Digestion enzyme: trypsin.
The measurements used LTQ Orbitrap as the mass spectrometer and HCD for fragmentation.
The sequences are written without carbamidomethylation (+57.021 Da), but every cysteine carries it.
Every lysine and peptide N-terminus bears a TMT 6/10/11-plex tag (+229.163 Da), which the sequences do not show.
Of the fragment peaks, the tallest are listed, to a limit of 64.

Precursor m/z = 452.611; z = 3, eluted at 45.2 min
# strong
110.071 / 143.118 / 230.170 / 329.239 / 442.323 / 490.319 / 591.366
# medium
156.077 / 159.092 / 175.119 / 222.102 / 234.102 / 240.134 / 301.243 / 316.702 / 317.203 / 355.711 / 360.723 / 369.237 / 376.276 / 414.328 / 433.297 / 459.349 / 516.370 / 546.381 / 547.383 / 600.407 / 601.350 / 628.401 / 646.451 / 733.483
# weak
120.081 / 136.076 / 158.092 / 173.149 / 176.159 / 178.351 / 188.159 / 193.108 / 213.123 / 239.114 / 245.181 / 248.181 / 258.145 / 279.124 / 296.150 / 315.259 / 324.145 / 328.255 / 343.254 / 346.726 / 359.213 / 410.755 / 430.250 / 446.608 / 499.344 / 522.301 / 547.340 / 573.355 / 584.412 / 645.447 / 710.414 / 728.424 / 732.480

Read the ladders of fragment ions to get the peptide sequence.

Precursor m/z = 452.611, charge = 3+, neutral mass = 1354.811 Da.

y series, C-terminal residue first, counted from water plus a proton (19.018):
y1 376.276: +357.258 = K(+229.16)
y2 433.297: +57.021 = G
y3 490.319: +57.022 = G
y4 591.366: +101.047 = T
y5 728.424: +137.058 = H
What remains between the final y ion and the whole peptide (MH+)? 627.39 = a gap (residues unknown)

b series | from N-terminus | start H+ (1.007):
b1 329.239: +328.232 = V with the terminal +229.16
b2 442.323: +113.084 = L/I
b3 628.401: +186.078 = W

The matched peptide reads VLWHTGGK and has a calculated mass of 1354.813 Da. Telling L from I takes more than these masses.

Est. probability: 99%
Peak annotations: 110.071 = immonium H | 159.092 = immonium W | 230.170 = whole tag | 239.114 = HT internal | 296.150 = WH-CO internal | 301.243 = a1 | 324.145 = WH internal | 329.239 = b1 | 355.711 = y5-H2O++ | 376.276 = y1 | 414.328 = a2 | 433.297 = y2 | 442.323 = b2 | 446.608 = parent-H2O+++ | 490.319 = y3 | 573.355 = y4-H2O | 591.366 = y4 | 600.407 = a3 | 628.401 = b3 | 710.414 = y5-H2O | 728.424 = y5